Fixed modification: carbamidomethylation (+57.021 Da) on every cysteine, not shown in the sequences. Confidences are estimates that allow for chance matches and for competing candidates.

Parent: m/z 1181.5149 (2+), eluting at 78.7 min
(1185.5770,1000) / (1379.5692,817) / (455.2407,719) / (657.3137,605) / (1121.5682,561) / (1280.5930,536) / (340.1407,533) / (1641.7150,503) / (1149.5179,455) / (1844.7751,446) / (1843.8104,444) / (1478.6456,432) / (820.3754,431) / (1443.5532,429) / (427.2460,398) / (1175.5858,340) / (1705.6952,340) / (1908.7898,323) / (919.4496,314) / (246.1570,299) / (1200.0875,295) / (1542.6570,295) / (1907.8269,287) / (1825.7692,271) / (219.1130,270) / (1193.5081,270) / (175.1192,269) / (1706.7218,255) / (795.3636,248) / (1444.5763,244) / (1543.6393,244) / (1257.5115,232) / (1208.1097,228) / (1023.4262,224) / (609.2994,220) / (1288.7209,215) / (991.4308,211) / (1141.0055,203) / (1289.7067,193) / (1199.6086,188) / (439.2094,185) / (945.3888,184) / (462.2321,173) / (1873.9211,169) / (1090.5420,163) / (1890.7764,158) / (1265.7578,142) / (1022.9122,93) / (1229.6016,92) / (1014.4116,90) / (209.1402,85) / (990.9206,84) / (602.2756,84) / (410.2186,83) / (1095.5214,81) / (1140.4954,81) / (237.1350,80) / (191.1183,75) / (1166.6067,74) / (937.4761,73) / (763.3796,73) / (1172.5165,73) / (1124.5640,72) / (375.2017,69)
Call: SFVHWYVGEGM[Oxidation]EEGEFSEAR (confidence 99%)
Mods: oxidation on M11
Chemical formula: C105H144N26O35S
Calculated monoisotopic mass: 2361.0008 Da
Precursor mass error: +6.1 ppm
Explained peaks:
(1185.5770,1000) = n/a / (1379.5692,817) = y13-CH4SO / (455.2407,719) = n/a / (657.3137,605) = b5 / (1121.5682,561) = n/a / (1280.5930,536) = n/a / (340.1407,533) = n/a / (1641.7150,503) = y15-CH4SO / (1149.5179,455) = n/a / (1844.7751,446) = n/a / (1843.8104,444) = n/a / (1478.6456,432) = y14-CH4SO / (820.3754,431) = b6 / (1443.5532,429) = y13 / (427.2460,398) = n/a / (1175.5858,340) = n/a / (1705.6952,340) = y15 / (1908.7898,323) = n/a / (919.4496,314) = b7 / (246.1570,299) = y2 / (1200.0875,295) = n/a / (1542.6570,295) = y14 / (1907.8269,287) = n/a / (1825.7692,271) = n/a / (219.1130,270) = n/a / (1193.5081,270) = y11-CH4SO / (175.1192,269) = y1 / (1706.7218,255) = n/a / (795.3636,248) = y7 / (1444.5763,244) = n/a / (1543.6393,244) = n/a / (1257.5115,232) = y11 / (1208.1097,228) = n/a / (1023.4262,224) = n/a / (609.2994,220) = y5 / (1288.7209,215) = n/a / (991.4308,211) = n/a / (1141.0055,203) = n/a / (1289.7067,193) = n/a / (1199.6086,188) = n/a / (439.2094,185) = n/a / (945.3888,184) = n/a / (462.2321,173) = y4 / (1873.9211,169) = n/a / (1090.5420,163) = n/a / (1890.7764,158) = n/a / (1265.7578,142) = n/a / (1022.9122,93) = n/a / (1229.6016,92) = n/a / (1014.4116,90) = n/a / (209.1402,85) = n/a / (990.9206,84) = n/a / (602.2756,84) = n/a / (410.2186,83) = n/a / (1095.5214,81) = n/a / (1140.4954,81) = n/a / (237.1350,80) = n/a / (191.1183,75) = n/a / (1166.6067,74) = n/a / (937.4761,73) = n/a / (763.3796,73) = n/a / (1172.5165,73) = prec-H2O²⁺ / (1124.5640,72) = n/a / (375.2017,69) = y3

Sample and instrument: Cleavage enzyme: trypsin. Spectrometer: Q Exactive.